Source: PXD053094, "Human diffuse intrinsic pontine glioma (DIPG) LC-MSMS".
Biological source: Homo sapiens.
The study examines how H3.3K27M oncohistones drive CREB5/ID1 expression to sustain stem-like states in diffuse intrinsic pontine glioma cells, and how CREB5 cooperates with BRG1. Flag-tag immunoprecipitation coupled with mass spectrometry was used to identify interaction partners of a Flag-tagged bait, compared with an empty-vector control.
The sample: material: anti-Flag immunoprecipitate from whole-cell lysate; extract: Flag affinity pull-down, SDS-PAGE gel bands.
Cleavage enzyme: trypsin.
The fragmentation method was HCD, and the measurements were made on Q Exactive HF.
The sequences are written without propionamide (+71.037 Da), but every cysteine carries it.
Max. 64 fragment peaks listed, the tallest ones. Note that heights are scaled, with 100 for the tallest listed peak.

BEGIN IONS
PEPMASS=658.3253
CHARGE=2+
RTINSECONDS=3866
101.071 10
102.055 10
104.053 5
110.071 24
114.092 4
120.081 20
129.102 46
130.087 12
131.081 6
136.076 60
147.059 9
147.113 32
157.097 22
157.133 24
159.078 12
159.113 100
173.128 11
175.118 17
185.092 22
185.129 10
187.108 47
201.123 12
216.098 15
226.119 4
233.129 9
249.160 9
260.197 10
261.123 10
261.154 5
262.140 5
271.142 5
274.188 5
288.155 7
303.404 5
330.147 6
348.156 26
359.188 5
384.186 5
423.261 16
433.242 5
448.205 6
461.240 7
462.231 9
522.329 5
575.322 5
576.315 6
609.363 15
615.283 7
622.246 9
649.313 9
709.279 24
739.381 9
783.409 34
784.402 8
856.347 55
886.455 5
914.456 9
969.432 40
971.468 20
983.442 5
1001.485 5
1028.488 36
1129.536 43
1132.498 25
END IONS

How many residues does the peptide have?
Residue count: 12.

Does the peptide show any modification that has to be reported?
None to report.

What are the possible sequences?
1. SVTGGMCSVYLK (99%)

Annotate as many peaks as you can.
104.05 Imm-M | 129.10 y1-H2O | 130.09 y1-NH3 | 131.08 int TG-CO | 136.08 Imm-Y | 147.11 y1 | 159.08 int TG | 159.11 a2 | 173.13 int VT-CO | 187.11 b2 | 201.12 int VT | 216.10 int TGG | 260.20 y2 | 288.16 b3 | 384.19 b5-H2O | 423.26 y3 | 522.33 y4 | 609.36 y5 | 649.31 precursor-H2O++ | 783.41 y6 | 914.46 y7 | 971.47 y8 | 1028.49 y9 | 1129.54 y10

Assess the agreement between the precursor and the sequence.
Error +3.7 ppm vs. calculated m/z 658.3229.

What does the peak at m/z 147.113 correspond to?
The peak at m/z 147.113 is the ion y1, which here means the last residue (K), charge 1+.

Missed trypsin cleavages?
Missed sites: 0.